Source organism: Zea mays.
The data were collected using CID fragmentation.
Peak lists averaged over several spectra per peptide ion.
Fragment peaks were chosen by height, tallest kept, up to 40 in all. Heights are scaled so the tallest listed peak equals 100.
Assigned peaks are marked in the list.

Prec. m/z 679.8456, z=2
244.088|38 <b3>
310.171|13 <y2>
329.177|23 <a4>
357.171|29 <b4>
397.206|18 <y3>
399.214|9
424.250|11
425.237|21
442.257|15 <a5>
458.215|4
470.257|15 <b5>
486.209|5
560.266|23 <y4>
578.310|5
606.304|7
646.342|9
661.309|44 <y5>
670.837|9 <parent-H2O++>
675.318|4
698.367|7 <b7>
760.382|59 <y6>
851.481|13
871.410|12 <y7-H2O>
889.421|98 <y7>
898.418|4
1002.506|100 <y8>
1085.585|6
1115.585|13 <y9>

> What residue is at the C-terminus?
Lysine, i.e. K.

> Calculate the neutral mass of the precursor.
1357.677 Da, where the mass equals 2 times (m/z − 1.00728).

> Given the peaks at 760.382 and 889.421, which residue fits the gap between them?
Spacing 129.039 -> glutamate (E), residue mass 129.043.

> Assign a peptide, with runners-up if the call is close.
GADILEVTYSYK
P(correct): 0.99

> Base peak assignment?
The annotation at m/z 1002.506 is y8, which stands for the last 8 residues (LEVTYSYK), charge 1+.

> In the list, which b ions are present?
b3, b4, b5 and b7.

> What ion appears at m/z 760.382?
What appears at m/z 760.382 is y6, namely the last 6 residues (VTYSYK), charge 1+.